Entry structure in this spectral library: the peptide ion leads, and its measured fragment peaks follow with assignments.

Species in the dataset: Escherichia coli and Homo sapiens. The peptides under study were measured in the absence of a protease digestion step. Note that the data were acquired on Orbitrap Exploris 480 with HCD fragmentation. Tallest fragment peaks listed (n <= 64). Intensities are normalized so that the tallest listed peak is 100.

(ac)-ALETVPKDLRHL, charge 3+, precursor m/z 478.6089
110.071; 24 <imm(H)>
114.055; 10 <b1>
119.049; 5
120.081; 84
129.102; 100
132.102; 8 <y1>
136.076; 44
143.118; 10
156.077; 5
157.133; 8
159.092; 9
169.134; 5
173.129; 26
175.119; 12
187.144; 79
197.128; 5
201.123; 16
213.087; 15
215.139; 30
226.155; 10
227.139; 9 <b2>
231.095; 6
235.109; 11
243.134; 18
249.124; 5
249.160; 5
263.103; 5
269.677; 8 <y4++>
312.157; 7
326.172; 9 <int. LET-H2O>
341.180; 6 <int. PKD>
344.183; 9 <int. LET>
375.237; 7
383.222; 10
425.252; 5
439.764; 80 <y7++>
489.300; 11 <y8++>
498.800; 5
538.352; 18 <y4>
539.821; 16 <y9++>
544.339; 5
547.803; 7
552.276; 25
586.332; 6
595.340; 23 <y10-H2O++>
604.344; 34 <y10++>
609.791; 62
647.354; 5
653.375; 20 <y5>
660.886; 18 <y11++>
666.336; 9
668.355; 5
677.368; 12
678.363; 6
735.436; 7
747.439; 5
765.431; 7
781.467; 11 <y6>
783.442; 5
791.982; 9
808.413; 9
842.493; 5
878.521; 89 <y7>
939.454; 7
Probability correct: 0.99